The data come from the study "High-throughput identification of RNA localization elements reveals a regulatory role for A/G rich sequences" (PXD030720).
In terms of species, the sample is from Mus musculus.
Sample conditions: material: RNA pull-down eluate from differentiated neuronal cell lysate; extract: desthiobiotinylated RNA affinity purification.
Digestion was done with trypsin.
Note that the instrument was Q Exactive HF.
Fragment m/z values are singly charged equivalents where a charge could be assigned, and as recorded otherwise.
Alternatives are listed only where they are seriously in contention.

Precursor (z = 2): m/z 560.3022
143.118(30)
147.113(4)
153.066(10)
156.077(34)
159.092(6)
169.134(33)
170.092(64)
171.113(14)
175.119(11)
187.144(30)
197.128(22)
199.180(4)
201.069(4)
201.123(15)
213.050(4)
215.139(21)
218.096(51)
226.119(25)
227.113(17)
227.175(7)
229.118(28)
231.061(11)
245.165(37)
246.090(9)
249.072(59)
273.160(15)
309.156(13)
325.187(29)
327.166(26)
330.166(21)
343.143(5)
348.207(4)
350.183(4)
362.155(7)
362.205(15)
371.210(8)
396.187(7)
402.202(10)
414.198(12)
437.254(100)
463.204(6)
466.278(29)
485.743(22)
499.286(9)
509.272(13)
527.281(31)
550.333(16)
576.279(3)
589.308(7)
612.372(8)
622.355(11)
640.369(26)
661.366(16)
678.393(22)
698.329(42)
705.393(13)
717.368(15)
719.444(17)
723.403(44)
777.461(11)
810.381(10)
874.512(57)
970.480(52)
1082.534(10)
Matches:
#1 NMPVQLPLAH, 99%
Modifications: none; Elemental formula: C50H82N14O13S; Theoretical neutral mass: 1118.5906 Da; Error: -0.7 ppm; Explained intensity: 28%; Backbone bonds with an ion: 7 of 9; Protein match: DNA-directed RNA polymerase III subunit RPC4 (Polr3d, Q91WD1); Location: 175-184; Taxon: Mus musculus; Precursor neutral mass: 1118.590 Da; Specificity: one end was not made by the enzyme
Fragment matches: y1 156.077, a2 218.096, y2 227.113, b2 246.090, PVQ internal 325.187, b3 343.143, y4 437.254, y5 550.333, y6-NH3 661.366, y6 678.393, y7 777.461, y8 874.512